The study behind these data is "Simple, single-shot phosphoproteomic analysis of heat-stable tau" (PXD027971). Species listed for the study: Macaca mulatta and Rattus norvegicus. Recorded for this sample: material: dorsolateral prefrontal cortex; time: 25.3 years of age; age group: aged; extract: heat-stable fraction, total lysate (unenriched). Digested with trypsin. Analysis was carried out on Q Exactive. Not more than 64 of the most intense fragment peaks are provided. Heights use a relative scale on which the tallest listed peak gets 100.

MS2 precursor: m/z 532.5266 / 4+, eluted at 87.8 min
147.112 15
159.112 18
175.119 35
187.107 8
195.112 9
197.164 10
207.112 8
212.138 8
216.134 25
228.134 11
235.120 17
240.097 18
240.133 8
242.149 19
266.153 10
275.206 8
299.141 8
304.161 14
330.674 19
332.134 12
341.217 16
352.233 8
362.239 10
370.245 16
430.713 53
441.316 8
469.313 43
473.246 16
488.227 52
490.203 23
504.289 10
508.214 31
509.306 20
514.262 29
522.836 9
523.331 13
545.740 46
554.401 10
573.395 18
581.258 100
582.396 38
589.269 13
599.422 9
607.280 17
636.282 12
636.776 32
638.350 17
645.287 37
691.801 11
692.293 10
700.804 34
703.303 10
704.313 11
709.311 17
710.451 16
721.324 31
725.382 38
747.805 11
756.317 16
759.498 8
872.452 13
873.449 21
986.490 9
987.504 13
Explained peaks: [(175.119, "y1"), (304.161, "y2"), (266.153, "y4^2"), (330.674, "y5^2"), (430.713, "y7^2"), (488.227, "y8^2"), (545.740, "y9^2"), (581.258, "y10^2"), (645.287, "y11^2"), (709.311, "y12^2"), (370.245, "b3"), (469.313, "b4"), (582.396, "b5"), (710.451, "b6"), (636.282, "y11-H2O^2"), (636.776, "y11-NH3^2"), (700.804, "y12-NH3^2"), (352.233, "b3-H2O"), (441.316, "a4"), (554.401, "a5"), (228.134, "internal QV"), (242.149, "internal IQ"), (341.217, "internal IQV")]
Peptide: KIQVLQQQADDAEERAER
Assignment confidence: almost certain
Alternatives: nothing close
Modified residues: none | Elemental formula: C87H147N29O33 | Theoretical neutral mass: 2126.0716 Da | Precursor mass error: +2.7 ppm | Explained intensity: 52% | Bonds covered: 13 of 17 | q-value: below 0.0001 | Precursor neutral mass: 2126.077 Da | Order taken from the database: K1-Q3, A12-E13, R15-A16
Probably mixed in: HPDASVNFSEFSKK, 3+, precursor 531.59. Ions: y1 147.112, b2 235.120, y2 275.206, y3 362.239, b5 508.214, y4 509.306, b6 607.280, y5 638.350, b7 721.324, y6 725.382, y7 872.452, y8 986.490